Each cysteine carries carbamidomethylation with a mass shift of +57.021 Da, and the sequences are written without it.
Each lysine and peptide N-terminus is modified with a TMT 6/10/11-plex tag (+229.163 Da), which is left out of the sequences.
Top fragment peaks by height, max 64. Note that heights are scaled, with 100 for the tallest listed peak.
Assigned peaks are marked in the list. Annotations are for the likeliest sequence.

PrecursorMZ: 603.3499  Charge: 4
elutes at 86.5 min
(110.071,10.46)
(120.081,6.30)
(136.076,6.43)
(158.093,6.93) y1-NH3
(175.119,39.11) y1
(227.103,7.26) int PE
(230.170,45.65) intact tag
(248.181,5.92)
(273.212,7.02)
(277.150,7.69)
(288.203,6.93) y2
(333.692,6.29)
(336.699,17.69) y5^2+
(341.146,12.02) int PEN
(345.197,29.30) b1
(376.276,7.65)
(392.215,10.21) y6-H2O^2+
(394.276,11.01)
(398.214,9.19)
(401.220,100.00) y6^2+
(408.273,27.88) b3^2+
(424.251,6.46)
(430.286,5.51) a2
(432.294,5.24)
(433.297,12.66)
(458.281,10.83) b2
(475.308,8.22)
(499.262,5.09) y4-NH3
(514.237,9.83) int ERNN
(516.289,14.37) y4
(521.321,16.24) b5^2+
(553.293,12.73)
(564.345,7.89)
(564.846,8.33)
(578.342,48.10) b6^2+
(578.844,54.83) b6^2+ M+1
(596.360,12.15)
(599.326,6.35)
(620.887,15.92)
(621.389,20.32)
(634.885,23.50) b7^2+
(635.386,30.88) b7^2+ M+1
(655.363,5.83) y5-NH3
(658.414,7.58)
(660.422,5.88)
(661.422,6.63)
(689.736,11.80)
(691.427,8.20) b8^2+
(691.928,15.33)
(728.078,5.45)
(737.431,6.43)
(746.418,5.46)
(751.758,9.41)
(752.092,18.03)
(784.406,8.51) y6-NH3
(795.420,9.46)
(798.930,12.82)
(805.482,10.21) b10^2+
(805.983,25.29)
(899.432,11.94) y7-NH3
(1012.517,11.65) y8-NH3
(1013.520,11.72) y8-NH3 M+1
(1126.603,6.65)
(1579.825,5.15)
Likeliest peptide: DLKPENLLLDERNNIR
Match confidence: 99%
Modifications: only the fixed ones
Molecular formula: C99[13C]8H182N28[15N]2O32
Precursor error: -1.7 ppm
Explained intensity: 63%
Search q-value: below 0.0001
Source protein: Serine/threonine-protein kinase BRSK2 (Brsk2, Q69Z98)
Species: Mus musculus

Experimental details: Taxonomy: Mus musculus. Sample details: strain: C57BL/6J background; material: hippocampus; time: postnatal day 20; extract: total proteome (phospho-enrichment flow-through), high-pH reversed-phase fraction; tmt mix: 5 control and 5 Ndr1/2 double knockout hippocampi; fraction: high-pH fraction 4. Proteolysis was carried out with trypsin. The instrument in this experiment was Orbitrap Eclipse; ions were fragmented by HCD.